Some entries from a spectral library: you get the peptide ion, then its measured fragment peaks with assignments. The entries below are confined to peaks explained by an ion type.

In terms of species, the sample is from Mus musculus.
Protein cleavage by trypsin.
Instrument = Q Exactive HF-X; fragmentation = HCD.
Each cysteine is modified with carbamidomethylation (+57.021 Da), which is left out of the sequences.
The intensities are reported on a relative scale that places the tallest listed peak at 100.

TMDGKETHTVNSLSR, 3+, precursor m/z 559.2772
102.0558 12% = imm E
110.0719 85% = imm H
175.1198 30% = y1
205.1008 83% = a2
233.0961 28% = b2
501.2258 11% = b9++
553.2733 32% = precursor-H2O+++
576.3064 45% = y5
655.8336 11% = y12-H2O++
664.8482 21% = y12++
675.3767 24% = y6
713.3712 16% = y13-H2O++
713.8571 25% = y13-NH3++
722.3671 100% = y13++
776.4252 38% = y7
787.8808 13% = y14++
996.5198 13% = y9-H2O
1014.5332 14% = y9
Match confidence: secure